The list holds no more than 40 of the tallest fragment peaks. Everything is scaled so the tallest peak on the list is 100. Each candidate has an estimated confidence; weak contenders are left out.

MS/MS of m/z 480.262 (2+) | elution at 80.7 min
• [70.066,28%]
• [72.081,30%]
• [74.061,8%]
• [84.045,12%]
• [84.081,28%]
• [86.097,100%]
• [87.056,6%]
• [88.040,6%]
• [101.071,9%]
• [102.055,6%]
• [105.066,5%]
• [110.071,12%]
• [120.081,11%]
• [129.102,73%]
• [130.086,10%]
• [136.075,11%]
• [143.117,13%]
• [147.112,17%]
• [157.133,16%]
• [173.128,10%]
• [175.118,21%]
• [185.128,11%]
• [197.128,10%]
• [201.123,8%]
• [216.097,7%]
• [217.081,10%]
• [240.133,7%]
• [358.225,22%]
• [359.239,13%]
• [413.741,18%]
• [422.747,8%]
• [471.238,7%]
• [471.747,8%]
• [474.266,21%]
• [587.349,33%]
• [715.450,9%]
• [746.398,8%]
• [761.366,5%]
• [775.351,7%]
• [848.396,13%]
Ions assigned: 175.118 -> y1 +R, 359.239 -> y3 +AI, 474.266 -> y4 +D, 587.349 -> y5 +L, 715.450 -> y6 +K, 358.225 -> y6 2+, 422.747 -> y7 2+ +E, 413.741 -> y7-H2O 2+, 88.040 -> a1, 217.081 -> a2, 471.747 -> p-NH3 2+, 157.133 -> internal AI-CO, 185.128 -> internal AI, 84.045 -> immonium E-H2O, 84.081 -> immonium K-NH3, 86.097 -> immonium L/I, 102.055 -> immonium E
Peptide: DEKLDAIR
P(correct): 0.99
Mods: none
Molecular formula: C40H70N12O15
Explained intensity: 52%
Neutral mass: 958.509 Da

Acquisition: Sample conditions: organism: Synechococcus; treatment: cyanophage infection. Peptides were produced with trypsin as the protease. The peptide ions were fragmented by HCD; the mass spectrometer was Q Exactive.